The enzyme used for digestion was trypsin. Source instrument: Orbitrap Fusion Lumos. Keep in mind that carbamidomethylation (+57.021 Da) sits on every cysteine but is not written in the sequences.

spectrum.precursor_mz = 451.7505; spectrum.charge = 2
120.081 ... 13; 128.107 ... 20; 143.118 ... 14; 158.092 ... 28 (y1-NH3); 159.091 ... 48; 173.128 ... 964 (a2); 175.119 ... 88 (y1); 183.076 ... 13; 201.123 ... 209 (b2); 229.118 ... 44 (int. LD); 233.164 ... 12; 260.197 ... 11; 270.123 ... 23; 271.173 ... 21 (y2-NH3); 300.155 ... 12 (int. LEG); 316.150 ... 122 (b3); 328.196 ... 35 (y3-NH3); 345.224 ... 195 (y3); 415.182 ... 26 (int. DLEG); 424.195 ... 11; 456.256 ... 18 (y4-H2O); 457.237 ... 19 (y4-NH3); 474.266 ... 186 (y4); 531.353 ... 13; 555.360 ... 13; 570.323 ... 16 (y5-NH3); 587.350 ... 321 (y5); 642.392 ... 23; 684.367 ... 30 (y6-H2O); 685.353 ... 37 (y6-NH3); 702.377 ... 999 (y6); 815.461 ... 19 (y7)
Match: SLDLEGLR
Probability correct: 99%
Modifications: none
Molecular formula: C38H67N11O14
Calculated mass: 901.4869 Da
Precursor error: -0.5 ppm
Explained intensity: 94%
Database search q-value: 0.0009
Residues the ladder does not order: G6-L7